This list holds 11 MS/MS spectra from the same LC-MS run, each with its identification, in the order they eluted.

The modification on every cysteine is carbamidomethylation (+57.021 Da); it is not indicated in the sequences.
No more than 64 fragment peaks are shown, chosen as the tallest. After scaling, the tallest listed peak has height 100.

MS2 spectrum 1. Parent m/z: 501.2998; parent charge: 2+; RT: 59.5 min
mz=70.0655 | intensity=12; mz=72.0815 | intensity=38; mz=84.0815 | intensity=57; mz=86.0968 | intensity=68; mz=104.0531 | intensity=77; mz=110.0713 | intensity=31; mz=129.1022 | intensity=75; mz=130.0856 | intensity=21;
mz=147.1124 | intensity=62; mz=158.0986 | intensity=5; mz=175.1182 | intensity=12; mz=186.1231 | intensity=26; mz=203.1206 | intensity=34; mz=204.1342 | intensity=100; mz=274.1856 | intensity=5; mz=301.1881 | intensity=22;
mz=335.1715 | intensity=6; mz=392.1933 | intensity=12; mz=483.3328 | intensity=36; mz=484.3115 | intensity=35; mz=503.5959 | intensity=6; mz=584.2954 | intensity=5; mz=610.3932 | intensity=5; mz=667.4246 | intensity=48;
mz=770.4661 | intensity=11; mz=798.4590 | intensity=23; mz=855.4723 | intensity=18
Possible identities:
1. GRVVVVGMGK: probable, 90%
Elemental formula: C43H80N14O11S | Precursor error: -0.1 ppm | Bonds covered: 4 of 9 | Order taken from the database: G1-V6
Interpreted peaks:
* 72.0815 = imm V
* 84.0815 = imm K-NH3
* 104.0531 = imm M
* 129.1022 = y1-H2O
* 130.0856 = y1-NH3
* 147.1124 = y1
* 186.1231 = y2-H2O
* 204.1342 = y2
* 335.1715 = y3
* 392.1933 = y4
* 610.3932 = b6
* 667.4246 = b7
* 770.4661 = a8
* 798.4590 = b8
* 855.4723 = b9

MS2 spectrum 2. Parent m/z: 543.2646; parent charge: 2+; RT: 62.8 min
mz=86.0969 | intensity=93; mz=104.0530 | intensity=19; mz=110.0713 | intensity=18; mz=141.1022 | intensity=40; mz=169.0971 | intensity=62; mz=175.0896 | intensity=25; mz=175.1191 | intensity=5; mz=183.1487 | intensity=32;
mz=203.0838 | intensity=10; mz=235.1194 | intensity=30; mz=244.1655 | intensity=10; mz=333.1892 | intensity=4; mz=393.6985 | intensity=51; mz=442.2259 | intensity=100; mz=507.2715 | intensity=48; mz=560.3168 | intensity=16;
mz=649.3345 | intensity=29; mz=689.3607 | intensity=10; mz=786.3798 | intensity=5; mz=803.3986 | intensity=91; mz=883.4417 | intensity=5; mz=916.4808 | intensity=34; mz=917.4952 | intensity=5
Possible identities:
1. MAPHIETMR: probable, 95%
Elemental formula: C45H76N14O13S2 | Precursor error: -1.0 ppm | Bonds covered: 4 of 8 | Order taken from the database: M1-A2, I5-M8
Interpreted peaks:
* 86.0969 = imm L/I
* 104.0530 = imm M
* 110.0713 = imm H
* 141.1022 = internal-AP-CO
* 169.0971 = internal-AP
* 175.0896 = a2
* 175.1191 = y1
* 203.0838 = b2
* 235.1194 = internal-PH
* 393.6985 = y6(2+)
* 442.2259 = y7(2+)
* 649.3345 = y5
* 786.3798 = y6
* 883.4417 = y7

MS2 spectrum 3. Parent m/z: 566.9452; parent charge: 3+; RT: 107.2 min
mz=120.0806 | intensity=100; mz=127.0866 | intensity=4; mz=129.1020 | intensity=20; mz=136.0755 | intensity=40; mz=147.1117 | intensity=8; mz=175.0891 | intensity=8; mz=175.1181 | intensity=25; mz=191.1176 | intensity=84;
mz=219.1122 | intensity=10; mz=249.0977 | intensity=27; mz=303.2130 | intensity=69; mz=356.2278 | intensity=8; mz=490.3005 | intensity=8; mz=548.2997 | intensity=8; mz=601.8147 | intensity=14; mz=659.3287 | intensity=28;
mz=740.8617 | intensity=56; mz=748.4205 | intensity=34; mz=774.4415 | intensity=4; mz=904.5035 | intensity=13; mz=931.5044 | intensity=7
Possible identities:
1. AFYDGNAWKVEDKR: probable, 90%
Elemental formula: C77H111N21O23 | Precursor error: -1.4 ppm | Bonds covered: 6 of 13 | Order taken from the database: A1-F2, G5-W8, K9-D12
Interpreted peaks:
* 120.0806 = imm F
* 136.0755 = imm Y
* 175.1181 = y1
* 191.1176 = a2
* 219.1122 = b2
* 303.2130 = y2
* 601.8147 = y10(2+)
* 659.3287 = y11(2+)
* 740.8617 = y12(2+)
* 774.4415 = y6

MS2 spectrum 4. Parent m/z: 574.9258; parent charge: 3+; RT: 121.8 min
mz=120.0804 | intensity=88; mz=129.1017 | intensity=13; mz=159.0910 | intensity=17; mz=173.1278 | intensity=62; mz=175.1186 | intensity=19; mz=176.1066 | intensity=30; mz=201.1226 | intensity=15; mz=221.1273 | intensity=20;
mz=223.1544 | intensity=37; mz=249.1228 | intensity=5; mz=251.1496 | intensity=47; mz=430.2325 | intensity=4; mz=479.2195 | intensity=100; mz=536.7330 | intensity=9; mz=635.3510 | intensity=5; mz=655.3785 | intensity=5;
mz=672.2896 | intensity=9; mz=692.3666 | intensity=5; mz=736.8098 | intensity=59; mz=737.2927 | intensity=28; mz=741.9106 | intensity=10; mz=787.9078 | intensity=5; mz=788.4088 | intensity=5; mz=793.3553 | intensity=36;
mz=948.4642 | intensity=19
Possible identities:
1. HLEVGDDFRFGCDR: probable, 90%
Elemental formula: C73H107N23O24S | Precursor error: -1.4 ppm | Bonds covered: 6 of 13 | Order taken from the database: V4-D6, F8-D13
Interpreted peaks:
* 120.0804 = imm F
* 175.1186 = y1
* 223.1544 = a2
* 251.1496 = b2
* 479.2195 = y7(2+)
* 536.7330 = y8(2+)
* 672.2896 = y11(2+)
* 736.8098 = y12(2+)
* 793.3553 = y13(2+)

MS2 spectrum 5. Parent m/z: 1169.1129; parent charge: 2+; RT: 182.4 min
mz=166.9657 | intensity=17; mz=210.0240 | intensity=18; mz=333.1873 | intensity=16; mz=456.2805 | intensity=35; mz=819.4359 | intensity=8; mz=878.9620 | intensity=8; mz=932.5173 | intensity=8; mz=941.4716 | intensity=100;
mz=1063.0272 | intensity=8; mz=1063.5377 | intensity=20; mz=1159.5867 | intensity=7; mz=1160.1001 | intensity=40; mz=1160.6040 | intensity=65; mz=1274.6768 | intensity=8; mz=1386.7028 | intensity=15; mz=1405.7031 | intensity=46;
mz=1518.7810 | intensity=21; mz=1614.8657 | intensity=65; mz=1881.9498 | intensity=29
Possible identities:
1. VLKDPEHLMLNSVSQLAEGTR: probable, 90%
Elemental formula: C100H169N29O33S | Precursor error: -2.0 ppm | Bonds covered: 6 of 20 | Order taken from the database: V1-L2, K3-D4, P5-H7, L10-E18, G19-R21
Interpreted peaks:
* 333.1873 = y3
* 456.2805 = b4
* 819.4359 = b7
* 932.5173 = b8
* 941.4716 = y17(2+)
* 1063.0272 = y19(2+)
* 1160.1001 = precursor-H2O(2+)
* 1160.6040 = precursor-NH3(2+)
* 1274.6768 = y12
* 1405.7031 = y13
* 1518.7810 = y14
* 1881.9498 = y17

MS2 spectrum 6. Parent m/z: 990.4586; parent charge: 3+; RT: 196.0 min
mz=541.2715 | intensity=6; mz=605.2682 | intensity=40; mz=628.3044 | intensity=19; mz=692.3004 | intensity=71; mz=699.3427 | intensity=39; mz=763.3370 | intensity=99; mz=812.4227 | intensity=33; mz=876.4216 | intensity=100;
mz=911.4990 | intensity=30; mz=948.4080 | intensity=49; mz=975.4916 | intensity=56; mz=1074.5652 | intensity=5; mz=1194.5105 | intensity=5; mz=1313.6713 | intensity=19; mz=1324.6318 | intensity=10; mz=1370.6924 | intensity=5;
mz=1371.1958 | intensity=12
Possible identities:
1. VGMDDLAAEMKGGDLNYDVVIASPDAM[Oxidation]R: probable, 90%
Elemental formula: C124H201N33O45S3 | Precursor error: -2.6 ppm | Bonds covered: 6 of 27 | Order taken from the database: V1-D18, P24-R28
Interpreted peaks:
* 541.2715 = y5-CH4SO
* 605.2682 = y5
* 628.3044 = y6-CH4SO
* 692.3004 = y6
* 699.3427 = y7-CH4SO
* 763.3370 = y7
* 812.4227 = y8-CH4SO
* 876.4216 = y8
* 948.4080 = b18(2+)
* 975.4916 = y9
* 1074.5652 = y10

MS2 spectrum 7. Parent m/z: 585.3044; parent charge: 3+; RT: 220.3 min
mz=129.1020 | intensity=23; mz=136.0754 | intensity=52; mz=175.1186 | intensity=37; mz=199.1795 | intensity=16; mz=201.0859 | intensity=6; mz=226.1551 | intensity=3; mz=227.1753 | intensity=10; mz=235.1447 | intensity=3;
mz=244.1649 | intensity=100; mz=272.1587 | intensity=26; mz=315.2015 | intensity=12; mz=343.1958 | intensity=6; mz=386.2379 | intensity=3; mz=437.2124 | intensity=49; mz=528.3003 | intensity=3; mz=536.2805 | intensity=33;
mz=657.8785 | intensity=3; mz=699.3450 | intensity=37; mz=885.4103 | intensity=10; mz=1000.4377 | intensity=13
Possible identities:
1. LLAETLLDGEYVFDR: confident, 99%
Elemental formula: C80H124N18O26 | Precursor error: -1.2 ppm | Bonds covered: 8 of 14 | Order taken from the database: A3-T5, G9-E10, F13-D14
Interpreted peaks:
* 136.0754 = imm Y
* 175.1186 = y1
* 199.1795 = a2
* 201.0859 = internal-AE
* 227.1753 = b2
* 437.2124 = y3
* 528.3003 = b5
* 536.2805 = y4
* 699.3450 = y5
* 885.4103 = y7
* 1000.4377 = y8

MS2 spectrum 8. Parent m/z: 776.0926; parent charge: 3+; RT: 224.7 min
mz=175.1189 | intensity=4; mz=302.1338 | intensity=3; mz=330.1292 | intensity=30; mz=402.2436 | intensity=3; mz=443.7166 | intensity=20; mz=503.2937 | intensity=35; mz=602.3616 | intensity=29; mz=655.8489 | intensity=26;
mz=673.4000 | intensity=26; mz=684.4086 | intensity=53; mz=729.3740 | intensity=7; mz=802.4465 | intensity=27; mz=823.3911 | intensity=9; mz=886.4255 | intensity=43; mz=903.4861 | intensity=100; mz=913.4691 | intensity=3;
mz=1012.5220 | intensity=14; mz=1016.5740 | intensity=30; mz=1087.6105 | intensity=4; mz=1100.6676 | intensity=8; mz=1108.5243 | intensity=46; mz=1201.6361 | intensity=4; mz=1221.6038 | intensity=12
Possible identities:
1. VGKLTDDPSVLNAITEAVTLNR: confident, 99%
Elemental formula: C100H172N28O35 | Precursor error: +0.9 ppm | Bonds covered: 13 of 21 | Order taken from the database: V1-D7, P8-S9, L20-N21
Interpreted peaks:
* 175.1189 = y1
* 302.1338 = internal-TEA
* 402.2436 = y3
* 503.2937 = y4
* 602.3616 = y5
* 655.8489 = b13(2+)
* 673.4000 = y6
* 729.3740 = b7
* 802.4465 = y7
* 903.4861 = y8
* 913.4691 = b9
* 1012.5220 = b10
* 1016.5740 = y9
* 1087.6105 = y10
* 1201.6361 = y11

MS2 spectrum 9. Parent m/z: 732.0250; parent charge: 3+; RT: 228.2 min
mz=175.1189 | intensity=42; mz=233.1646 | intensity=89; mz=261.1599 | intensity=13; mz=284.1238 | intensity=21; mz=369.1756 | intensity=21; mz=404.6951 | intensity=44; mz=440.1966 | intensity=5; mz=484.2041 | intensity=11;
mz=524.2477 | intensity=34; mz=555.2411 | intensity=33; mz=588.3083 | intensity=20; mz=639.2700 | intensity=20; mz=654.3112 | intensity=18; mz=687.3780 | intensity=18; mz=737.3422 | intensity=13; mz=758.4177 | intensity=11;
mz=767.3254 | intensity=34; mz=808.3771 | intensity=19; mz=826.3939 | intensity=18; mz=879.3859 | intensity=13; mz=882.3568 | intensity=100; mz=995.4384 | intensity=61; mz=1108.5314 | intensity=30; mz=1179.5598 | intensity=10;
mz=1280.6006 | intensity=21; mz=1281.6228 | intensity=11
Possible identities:
1. FIPADAEAVTALLDQDAYDR: confident, 99%
Elemental formula: C97H148N24O34 | Precursor error: -2.6 ppm | Bonds covered: 10 of 19 | Order taken from the database: F1-I2, P3-V9, A17-D19
Interpreted peaks:
* 175.1189 = y1
* 233.1646 = a2
* 261.1599 = b2
* 284.1238 = internal-PAD
* 484.2041 = internal-PADAE
* 524.2477 = y4
* 555.2411 = internal-PADAEA
* 639.2700 = y5
* 767.3254 = y6
* 882.3568 = y7
* 995.4384 = y8
* 1108.5314 = y9
* 1179.5598 = y10
* 1280.6006 = y11

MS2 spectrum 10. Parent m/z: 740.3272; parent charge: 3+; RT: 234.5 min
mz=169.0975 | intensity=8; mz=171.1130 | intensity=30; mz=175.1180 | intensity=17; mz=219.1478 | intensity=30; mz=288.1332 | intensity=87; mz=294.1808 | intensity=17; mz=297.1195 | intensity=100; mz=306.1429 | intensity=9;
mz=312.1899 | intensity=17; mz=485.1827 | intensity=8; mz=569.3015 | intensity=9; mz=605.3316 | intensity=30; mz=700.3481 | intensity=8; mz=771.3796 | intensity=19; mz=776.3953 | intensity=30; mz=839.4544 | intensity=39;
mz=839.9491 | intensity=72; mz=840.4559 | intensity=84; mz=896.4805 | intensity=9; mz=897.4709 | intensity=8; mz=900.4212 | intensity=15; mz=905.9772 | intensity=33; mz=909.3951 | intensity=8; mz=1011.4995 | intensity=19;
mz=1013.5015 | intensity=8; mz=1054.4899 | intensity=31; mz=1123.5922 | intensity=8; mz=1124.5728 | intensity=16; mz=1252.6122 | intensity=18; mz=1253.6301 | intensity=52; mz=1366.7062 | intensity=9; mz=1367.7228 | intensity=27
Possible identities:
1. [Gln->pyro-Glu]-QANMGFTDFGLDYGNPDFVK: probable, 90%
Elemental formula: C101H139N23O32S | Precursor error: -3.6 ppm | Bonds covered: 5 of 19 | Order taken from the database: Q1-N3, M4-G5, F6-L11, D12-Y13, G14-N15, P16-K20
Interpreted peaks:
* 288.1332 = internal-GFT-H2O
* 297.1195 = b3
* 306.1429 = internal-GFT
* 485.1827 = b5
* 605.3316 = y5
* 776.3953 = y7
* 1054.4899 = y9

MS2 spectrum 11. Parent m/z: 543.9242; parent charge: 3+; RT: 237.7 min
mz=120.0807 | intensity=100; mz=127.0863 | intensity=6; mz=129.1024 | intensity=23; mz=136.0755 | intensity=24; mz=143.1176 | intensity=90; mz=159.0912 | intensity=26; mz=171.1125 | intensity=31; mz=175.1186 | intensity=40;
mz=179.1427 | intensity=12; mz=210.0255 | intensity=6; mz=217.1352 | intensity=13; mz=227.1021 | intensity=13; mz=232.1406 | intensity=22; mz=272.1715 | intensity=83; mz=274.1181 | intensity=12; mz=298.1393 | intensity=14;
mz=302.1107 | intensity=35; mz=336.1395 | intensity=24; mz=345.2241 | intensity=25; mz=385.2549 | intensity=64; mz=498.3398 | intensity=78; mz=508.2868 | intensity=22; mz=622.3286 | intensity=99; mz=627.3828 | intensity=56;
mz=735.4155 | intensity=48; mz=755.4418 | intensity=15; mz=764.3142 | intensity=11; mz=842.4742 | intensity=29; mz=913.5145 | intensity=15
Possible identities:
1. MGFMPEAMLNYLGR: confident, 99%
Elemental formula: C72H112N18O19S3 | Precursor error: -0.3 ppm | Bonds covered: 8 of 13 | Order taken from the database: M1-F3, M4-A7
Interpreted peaks:
* 120.0807 = imm F
* 136.0755 = imm Y
* 143.1176 = internal-LG-CO
* 171.1125 = internal-LG
* 175.1186 = y1
* 227.1021 = internal-PE
* 232.1406 = y2
* 298.1393 = internal-PEA
* 336.1395 = b3
* 345.2241 = y3
* 508.2868 = y4
* 622.3286 = y5
* 735.4155 = y6
* 764.3142 = b7

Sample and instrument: Sample species: Pseudomonas putida KT2440. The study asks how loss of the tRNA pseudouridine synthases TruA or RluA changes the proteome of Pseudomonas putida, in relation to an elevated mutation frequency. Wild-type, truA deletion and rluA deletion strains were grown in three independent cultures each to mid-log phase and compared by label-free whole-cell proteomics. The sample: strain: PaW85 (KT2440 isogenic); material: whole cells; genotype: wild type; medium: M9 glucose + casamino acids; time: mid-log phase. The proteins underwent trypsin digestion. Acquisition instrument: LTQ Orbitrap XL.